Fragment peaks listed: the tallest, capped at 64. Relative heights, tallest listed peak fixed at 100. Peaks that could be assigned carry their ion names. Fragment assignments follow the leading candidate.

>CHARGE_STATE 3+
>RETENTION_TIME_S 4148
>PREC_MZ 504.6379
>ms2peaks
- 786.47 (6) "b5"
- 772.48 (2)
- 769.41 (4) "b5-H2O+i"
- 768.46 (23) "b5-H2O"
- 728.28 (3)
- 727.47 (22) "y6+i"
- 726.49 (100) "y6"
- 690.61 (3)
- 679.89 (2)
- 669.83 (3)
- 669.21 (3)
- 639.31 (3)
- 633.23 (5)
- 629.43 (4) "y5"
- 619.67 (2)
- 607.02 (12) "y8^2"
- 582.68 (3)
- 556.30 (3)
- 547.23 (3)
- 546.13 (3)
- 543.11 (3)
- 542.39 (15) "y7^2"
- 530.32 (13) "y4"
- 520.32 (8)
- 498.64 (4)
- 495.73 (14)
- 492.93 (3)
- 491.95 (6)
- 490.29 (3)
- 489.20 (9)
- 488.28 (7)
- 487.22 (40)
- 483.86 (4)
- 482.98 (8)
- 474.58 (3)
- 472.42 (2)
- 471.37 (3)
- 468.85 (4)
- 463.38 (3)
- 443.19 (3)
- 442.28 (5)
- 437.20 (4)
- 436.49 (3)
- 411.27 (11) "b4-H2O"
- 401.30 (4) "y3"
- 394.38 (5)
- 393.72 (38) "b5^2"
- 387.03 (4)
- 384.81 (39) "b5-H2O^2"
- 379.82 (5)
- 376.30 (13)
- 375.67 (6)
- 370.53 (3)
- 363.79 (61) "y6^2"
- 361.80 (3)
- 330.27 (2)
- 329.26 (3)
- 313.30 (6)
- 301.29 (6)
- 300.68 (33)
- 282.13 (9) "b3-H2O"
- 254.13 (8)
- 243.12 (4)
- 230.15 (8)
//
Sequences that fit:
1. EGLEK[+229.1629]PVEIIR | 99%
PTMs: a TMT 6/10/11-plex tag on K5
Chemical formula: C65[13C]4H119N16[15N]O20
Monoisotopic mass: 1510.8922 Da
Precursor error: -0.2 ppm
Cleavages seen: 6 of 10
Source protein: Probable ATP-dependent RNA helicase DDX20 (DDX20, Q9UHI6)
Position in protein: 604-614
Species: Homo sapiens
Neutral mass: 1510.892 Da

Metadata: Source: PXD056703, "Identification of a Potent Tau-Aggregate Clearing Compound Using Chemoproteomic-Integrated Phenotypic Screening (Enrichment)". Sample: Homo sapiens. The sample: strain: SH-SY5Y; material: cell lysate; extract: streptavidin enrichment of probe-labelled proteins. Enzyme used for proteolysis: trypsin. Setup: Orbitrap Fusion Lumos, CID. Expect fragment mass errors of up to 0.5 m/z.